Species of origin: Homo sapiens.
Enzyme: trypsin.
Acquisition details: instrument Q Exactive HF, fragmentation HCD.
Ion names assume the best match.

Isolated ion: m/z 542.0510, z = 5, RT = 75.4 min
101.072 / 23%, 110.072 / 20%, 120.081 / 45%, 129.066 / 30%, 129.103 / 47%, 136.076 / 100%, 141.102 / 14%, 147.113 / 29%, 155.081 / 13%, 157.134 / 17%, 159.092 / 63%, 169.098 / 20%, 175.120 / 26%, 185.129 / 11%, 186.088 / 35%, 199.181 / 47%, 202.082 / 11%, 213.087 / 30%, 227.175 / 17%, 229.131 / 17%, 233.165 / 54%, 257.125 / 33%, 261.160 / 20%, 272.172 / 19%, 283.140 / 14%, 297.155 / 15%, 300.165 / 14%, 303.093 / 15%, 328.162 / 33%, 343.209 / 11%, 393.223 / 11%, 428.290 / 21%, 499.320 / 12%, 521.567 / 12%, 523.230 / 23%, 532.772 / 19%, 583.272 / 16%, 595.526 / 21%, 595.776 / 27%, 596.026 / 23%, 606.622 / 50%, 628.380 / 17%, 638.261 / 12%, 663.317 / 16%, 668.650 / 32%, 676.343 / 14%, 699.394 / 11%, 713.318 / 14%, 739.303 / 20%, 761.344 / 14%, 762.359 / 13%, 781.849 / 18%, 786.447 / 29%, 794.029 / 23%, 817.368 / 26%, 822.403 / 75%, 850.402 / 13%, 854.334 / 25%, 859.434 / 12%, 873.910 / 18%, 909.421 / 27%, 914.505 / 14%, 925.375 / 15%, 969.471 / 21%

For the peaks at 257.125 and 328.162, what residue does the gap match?
The gap comes to 71.037. The residue that fits is alanine (A), residue mass 71.037.

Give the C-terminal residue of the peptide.
R = arginine.

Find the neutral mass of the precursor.
The expression (m/z − 1.00728) × 5 evaluates to 2705.219 Da.

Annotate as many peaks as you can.
175.120 is y(1)+ +R; 523.230 is y(4)+ +TSC[Carbamidomethyl]; 638.261 is y(5)+ +D; 739.303 is y(6)+ +T; 854.334 is y(7)+ +D; 925.375 is y(8)+ +A; 713.318 is y(12)++; 781.849 is y(13)++ +H; 521.567 is y(13)+++; 817.368 is y(14)++ +A; 873.910 is y(15)++ +L; 909.421 is y(16)++ +A; 606.622 is y(16)+++; 668.650 is y(17)+++ +W; 761.344 is y(19)+++ +DY; 129.066 is b(2)+ +AG; 186.088 is b(3)+ +G; 257.125 is b(4)+ +A; 328.162 is b(5)+ +A; 762.359 is b(22)+++; 101.072 is a(2)+; 229.131 is a(4)+; 300.165 is a(5)+; 141.102 is internal AP-CO; 157.134 is internal AL-CO; 169.098 is internal AP; 185.129 is internal AL; 213.087 is internal PD; 297.155 is internal GAAP; 393.223 is internal ALAH; 110.072 is H immonium; 136.076 is Y immonium; 159.092 is W immonium

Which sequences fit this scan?
AGGAAPDYWALAHKEDKADTDTSC[Carbamidomethyl]R
Match probability: 0.99

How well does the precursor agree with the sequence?
The m/z should be 542.0501 in theory, so the error is +1.7 ppm.

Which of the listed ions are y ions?
y1, y4, y5, y6, y7, y8, y12, y13, y14, y15, y16, y17 and y19.